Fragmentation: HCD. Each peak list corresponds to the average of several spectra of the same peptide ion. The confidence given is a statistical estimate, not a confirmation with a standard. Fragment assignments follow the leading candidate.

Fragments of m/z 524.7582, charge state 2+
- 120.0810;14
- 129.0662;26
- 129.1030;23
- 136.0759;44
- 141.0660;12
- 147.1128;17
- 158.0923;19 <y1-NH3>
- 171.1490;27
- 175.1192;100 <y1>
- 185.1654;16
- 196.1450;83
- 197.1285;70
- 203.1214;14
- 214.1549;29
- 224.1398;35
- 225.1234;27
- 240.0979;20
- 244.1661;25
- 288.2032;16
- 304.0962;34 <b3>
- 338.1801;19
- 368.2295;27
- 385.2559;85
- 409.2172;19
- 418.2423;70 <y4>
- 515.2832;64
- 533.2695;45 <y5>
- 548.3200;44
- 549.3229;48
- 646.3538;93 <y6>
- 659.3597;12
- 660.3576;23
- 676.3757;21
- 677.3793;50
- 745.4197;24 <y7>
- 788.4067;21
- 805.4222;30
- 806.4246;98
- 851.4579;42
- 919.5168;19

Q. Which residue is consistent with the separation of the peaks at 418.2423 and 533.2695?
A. Peak-to-peak difference 115.0272; matches aspartate (D), residue mass 115.0269.

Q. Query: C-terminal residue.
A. It is arginine (R).

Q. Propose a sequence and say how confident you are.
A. GDMVIDGSVR - 99%

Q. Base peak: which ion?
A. m/z 175.1192 is assigned as y1, that is, the last residue (R), charge 1+.

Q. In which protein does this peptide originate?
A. ATP synthase subunit delta (atpH, P0ABA4), residues 156 to 165.